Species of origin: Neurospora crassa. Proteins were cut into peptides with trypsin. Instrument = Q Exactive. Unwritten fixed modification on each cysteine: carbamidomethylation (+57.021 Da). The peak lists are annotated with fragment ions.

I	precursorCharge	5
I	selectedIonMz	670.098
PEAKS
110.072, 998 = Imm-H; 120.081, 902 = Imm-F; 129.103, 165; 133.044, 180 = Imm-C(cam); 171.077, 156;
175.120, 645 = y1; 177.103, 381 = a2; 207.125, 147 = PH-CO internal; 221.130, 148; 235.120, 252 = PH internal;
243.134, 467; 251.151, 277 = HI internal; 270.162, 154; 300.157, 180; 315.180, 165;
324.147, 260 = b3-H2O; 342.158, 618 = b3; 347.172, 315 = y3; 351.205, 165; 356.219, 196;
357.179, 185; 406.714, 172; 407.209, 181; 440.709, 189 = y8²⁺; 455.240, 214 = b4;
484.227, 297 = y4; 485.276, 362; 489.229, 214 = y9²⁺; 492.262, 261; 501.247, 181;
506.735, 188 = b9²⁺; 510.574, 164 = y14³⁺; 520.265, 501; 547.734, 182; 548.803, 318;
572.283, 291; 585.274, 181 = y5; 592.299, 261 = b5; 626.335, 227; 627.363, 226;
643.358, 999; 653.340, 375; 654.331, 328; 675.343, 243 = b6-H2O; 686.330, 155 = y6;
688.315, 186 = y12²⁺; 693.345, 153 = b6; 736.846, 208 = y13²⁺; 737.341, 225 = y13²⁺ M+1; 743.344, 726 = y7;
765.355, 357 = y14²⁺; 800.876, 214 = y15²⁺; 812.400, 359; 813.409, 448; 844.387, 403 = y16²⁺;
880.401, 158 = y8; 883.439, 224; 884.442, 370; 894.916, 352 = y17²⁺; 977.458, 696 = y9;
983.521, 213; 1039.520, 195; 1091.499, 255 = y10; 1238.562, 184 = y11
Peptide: GFHIHTFGDNTNGCTSAGPHFNPHGTTHGDR - 99%
Modified residues: only the fixed ones; Formula: C142H200N48O46S; Calculated mass: 3345.4507 Da; Explained intensity: 57%; Bond coverage: 21 of 30; Protein's organism: Neurospora crassa; Neutral mass: 3345.454 Da